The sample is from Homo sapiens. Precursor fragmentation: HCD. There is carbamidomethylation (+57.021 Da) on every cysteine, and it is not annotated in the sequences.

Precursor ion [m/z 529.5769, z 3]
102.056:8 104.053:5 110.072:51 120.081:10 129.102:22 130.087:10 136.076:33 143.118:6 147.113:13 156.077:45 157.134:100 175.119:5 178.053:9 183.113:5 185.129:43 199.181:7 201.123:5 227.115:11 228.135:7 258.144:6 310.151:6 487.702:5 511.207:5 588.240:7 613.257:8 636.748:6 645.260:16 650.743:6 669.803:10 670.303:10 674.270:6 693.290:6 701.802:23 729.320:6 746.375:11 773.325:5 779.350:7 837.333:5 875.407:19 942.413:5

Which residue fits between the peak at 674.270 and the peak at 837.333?
Between the peaks lies a gap of 163.063, matching tyrosine (Y), for which the residue mass is 163.063.

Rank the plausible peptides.
ALLNNSHYYHM(ox)AH
Certainty: 99%

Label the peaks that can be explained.
157.134: a2; 110.072: immonium H; 156.077: y1; 185.129: b2; 136.076: immonium Y; 701.802: y11^2; 645.260: y10^2; 227.115: y2; 670.303: y11-CH4SO^2 M+1; 669.803: y11-CH4SO^2; 613.257: y10-CH4SO^2; 228.135: int. LN; 588.240: y9^2; 636.748: y10-NH3^2; 310.151: y3-CH4SO; 674.270: y5; 693.290: y11-NH3^2; 511.207: y4; 487.702: y7^2; 837.333: y6; 104.053: immonium M

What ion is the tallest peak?
m/z 157.134 represents a2, namely the first 2 residues (AL), charge 1+, minus CO.

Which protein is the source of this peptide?
Dihydrolipoyl dehydrogenase, mitochondrial (DLD, P09622), residues 90 to 102.

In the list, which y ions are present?
y1, y2, y4, y5, y6, y7, y9, y10 and y11.